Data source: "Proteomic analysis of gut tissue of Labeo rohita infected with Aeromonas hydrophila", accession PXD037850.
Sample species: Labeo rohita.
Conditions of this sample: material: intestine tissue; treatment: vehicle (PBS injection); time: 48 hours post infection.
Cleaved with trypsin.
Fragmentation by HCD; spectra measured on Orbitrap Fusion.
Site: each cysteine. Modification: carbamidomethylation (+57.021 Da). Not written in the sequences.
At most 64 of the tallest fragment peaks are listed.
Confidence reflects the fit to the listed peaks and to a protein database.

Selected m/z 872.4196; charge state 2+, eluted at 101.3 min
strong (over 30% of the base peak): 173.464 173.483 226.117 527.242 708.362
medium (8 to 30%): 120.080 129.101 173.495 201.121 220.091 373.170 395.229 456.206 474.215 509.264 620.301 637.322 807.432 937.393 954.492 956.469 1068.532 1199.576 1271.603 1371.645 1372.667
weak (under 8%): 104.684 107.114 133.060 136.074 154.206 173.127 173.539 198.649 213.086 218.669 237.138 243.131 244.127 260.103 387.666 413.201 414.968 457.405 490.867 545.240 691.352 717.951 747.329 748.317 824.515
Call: (+43.01)-SLETAMNFVAQNTFK [highly likely]
Precursor error: -2.9 ppm | Explained intensity: 51% | Cleavages seen: 11 of 14 | Protein: Collagen alpha-3(VI) chain-like protein (ROHU_018803, A0A498NB91) | Protein's organism: Labeo rohita | Residues whose order the peaks leave open: S1-L2, T13-K15
Peaks accounted for: 395.229: y3+, 509.264: y4+, 637.322: y5+, 708.362: y6+, 807.432: y7+, 954.492: y8+, 1068.532: y9+, 1199.576: y10+, 1371.645: y12+, 244.127: b2+, 373.170: b3+, 474.215: b4+, 937.393: b8+, 129.101: y1-H2O+, 620.301: y5-NH3+, 691.352: y6-NH3+, 226.117: b2-H2O+, 456.206: b4-H2O+, 527.242: b5-H2O+, 243.131: int LE, 120.080: imm. F